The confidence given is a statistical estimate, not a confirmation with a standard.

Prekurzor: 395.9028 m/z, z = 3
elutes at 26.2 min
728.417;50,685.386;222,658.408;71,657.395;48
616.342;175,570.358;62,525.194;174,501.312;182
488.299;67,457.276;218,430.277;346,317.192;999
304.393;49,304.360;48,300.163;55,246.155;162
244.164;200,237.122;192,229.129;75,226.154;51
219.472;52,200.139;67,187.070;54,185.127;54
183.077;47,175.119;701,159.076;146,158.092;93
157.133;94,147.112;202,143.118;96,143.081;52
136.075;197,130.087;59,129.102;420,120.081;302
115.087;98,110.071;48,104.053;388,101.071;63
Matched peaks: 115.09 [internal-AA-CO] | 143.08 [internal-AA] | 157.13 [internal-AI-CO] | 158.09 [y1-NH3] | 159.08 [internal-SA] | 175.12 [y1] | 185.13 [internal-AI] | 187.07 [internal-DA] | 229.13 [y2-NH3] | 246.16 [y2] | 300.16 [y3-NH3] | 317.19 [y3] | 430.28 [y4] | 457.28 [b5] | 501.31 [y5] | 570.36 [b6] | 616.34 [y6] | 657.40 [a7] | 685.39 [b7]
Likeliest peptide: KLSAGIDAIAAR (prob. 99%)
Calculated mass: 1184.6877 Da; Error: -1.0 ppm; Protein match: Uncharacterized protein (PCOR1329_LOCUS34950, A0ABN9T2L5); Residues: 174-185; Observed mass: 1184.687 Da

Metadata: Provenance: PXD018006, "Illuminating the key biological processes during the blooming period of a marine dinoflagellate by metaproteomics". The sample was taken from Prorocentrum donghaiense. Recorded for this sample: material: cells (field phytoplankton); setting: coastal sea, dinoflagellate bloom area; extract: tryptic peptides, high-pH reversed-phase fraction. The peptides come from proteins digested with trypsin. The peptide ions were fragmented by HCD; the mass spectrometer was Q Exactive HF.